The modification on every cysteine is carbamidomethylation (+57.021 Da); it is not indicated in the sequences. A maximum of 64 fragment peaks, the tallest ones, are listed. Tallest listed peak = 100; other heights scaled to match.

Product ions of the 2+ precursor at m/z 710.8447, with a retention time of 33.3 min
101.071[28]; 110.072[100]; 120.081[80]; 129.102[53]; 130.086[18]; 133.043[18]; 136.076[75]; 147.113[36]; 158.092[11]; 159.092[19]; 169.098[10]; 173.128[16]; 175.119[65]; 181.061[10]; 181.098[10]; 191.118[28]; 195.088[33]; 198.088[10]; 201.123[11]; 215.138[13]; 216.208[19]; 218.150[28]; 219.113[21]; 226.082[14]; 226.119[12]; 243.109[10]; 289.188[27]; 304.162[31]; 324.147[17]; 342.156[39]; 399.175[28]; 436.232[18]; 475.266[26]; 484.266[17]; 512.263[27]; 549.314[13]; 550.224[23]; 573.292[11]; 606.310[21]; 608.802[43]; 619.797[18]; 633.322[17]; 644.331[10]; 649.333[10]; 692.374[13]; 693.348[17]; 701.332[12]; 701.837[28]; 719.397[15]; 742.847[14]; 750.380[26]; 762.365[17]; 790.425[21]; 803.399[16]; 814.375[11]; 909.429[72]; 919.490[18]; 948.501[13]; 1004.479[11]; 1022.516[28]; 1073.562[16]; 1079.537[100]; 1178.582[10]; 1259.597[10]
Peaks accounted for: 175.119 -> y1 +R, 304.162 -> y2 +E, 633.322 -> y5 +TVE, 762.365 -> y6 +E, 909.429 -> y7 +F, 1022.516 -> y8 +I, 1079.537 -> y9 +G, 608.802 -> y10^2 +H, 342.156 -> b3 +FGH, 399.175 -> b4 +G, 512.263 -> b5 +I, 158.092 -> y1-NH3, 324.147 -> b3-H2O, 484.266 -> a5, 701.837 -> p-H2O^2, 173.128 -> TV-CO internal, 195.088 -> GH internal, 201.123 -> TV internal, 110.072 -> immonium H, 120.081 -> immonium F
Peptide candidates: {"FGHGIFETVEER": "99%"}
Elemental formula: C64H93N17O20
Explained intensity: 48%
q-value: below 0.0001
Order taken from the database: F1-G2, T8-E10

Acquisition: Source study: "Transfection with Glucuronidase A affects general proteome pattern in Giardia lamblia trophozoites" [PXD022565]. The sample was sourced from Giardia duodenalis assemblage B. The digest was prepared with trypsin. Fragmentation was carried out by HCD, with Q Exactive HF as the instrument.